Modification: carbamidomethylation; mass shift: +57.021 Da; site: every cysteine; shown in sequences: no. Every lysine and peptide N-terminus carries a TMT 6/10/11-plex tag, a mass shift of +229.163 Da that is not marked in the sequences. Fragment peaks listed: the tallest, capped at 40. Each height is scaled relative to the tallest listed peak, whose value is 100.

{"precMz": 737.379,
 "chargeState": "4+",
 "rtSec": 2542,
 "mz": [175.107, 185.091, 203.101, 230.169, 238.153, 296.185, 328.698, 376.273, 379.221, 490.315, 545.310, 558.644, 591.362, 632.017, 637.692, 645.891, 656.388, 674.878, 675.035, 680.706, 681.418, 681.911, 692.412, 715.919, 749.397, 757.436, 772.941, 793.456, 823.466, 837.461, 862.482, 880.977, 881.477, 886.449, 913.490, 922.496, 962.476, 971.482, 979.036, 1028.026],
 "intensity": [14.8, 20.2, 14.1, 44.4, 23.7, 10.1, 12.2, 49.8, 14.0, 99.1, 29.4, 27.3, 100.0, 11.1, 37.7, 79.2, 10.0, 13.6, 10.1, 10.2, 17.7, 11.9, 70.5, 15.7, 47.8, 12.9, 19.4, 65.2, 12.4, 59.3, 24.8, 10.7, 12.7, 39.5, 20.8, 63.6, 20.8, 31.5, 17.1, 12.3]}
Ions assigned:
y3: 591.362
y2: 490.315
b8(2+): 645.891
y4: 692.412
y5: 793.456
b12-98(2+): 837.461
y1: 376.273
b5: 749.397
cleaved tag: 230.169
b12(2+): 886.449
b14-98(2+): 971.482
b3: 545.310
b6: 862.482
TT-18 internal: 185.091
b11-98(2+): 772.941
b10-98(2+): 715.919
TT-28 internal: 175.107
TT internal: 203.101
b13-98(2+) 13C: 881.477
b15-98(2+): 1028.026
b13-98(2+): 880.977
y3(2+): 296.185
Proposed sequence: VTDFGIAKAS(+79.97)NEST(+79.97)ITTTNK isolated at M+1 (confidence 0.80); VTDFGIAKAS(+79.97)NES(+79.97)TITTTNK isolated at M+1 (confidence 0.15)

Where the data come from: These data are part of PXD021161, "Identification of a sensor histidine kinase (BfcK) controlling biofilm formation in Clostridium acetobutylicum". The sample originates from Clostridium acetobutylicum. Cells ground in liquid nitrogen, lysed in urea, trypsin digested, TMT labelled, high-pH reverse-phase fractionation, IMAC phosphopeptide enrichment, LC-MS/MS on Q Exactive. Experimental condition: medium: P2 fermentation medium. The protease here was trypsin. For these measurements the instrument was Q Exactive and fragmentation was done by HCD.